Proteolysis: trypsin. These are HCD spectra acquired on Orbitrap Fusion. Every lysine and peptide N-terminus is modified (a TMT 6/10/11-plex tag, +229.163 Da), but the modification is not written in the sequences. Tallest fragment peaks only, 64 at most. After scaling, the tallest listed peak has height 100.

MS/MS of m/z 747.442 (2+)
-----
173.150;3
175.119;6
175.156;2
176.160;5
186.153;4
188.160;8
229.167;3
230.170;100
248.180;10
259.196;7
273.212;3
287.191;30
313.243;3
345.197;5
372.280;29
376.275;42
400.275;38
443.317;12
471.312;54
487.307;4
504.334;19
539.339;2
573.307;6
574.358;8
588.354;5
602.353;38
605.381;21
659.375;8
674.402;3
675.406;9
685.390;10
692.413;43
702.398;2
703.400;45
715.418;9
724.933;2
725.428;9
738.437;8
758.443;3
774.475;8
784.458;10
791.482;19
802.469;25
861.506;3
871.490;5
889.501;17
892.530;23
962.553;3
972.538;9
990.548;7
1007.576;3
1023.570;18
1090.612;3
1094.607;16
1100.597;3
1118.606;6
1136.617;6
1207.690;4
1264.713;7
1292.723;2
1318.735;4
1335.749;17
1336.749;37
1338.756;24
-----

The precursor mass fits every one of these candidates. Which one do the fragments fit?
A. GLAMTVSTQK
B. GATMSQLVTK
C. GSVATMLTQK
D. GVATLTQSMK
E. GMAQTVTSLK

Pick A, GLAMTVSTQK. Series b and y, matched ions: 18 for A, 4 for B, 8 for C, 4 for D and 4 for E.

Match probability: 0.99
What each peak is: intact tag = 230.170, b3 = 471.312, b5 = 703.400, y4 = 692.413, y1 = 376.275, b2 = 400.275, b4 = 602.353, b1 = 287.191, a2 = 372.280, b6 = 802.469, y6 = 892.530, y3 = 605.381, y2 = 504.334, y5 = 791.482, y7 = 1023.570, b7 = 889.501, y8 = 1094.607, a3 = 443.317, b6-H2O = 784.458, b5-H2O = 685.390, a5 = 675.406, b8-H2O = 972.538, a6 = 774.475, a4 = 574.358, parent-H2O++ = 738.437, a1 = 259.196, b8 = 990.548, b9 = 1118.606, y3-NH3 = 588.354, b7-H2O = 871.490, y2-NH3 = 487.307, y9 = 1207.690, b9-H2O = 1100.597, a9 = 1090.612, a7 = 861.506, a8 = 962.553, y4-H2O = 674.402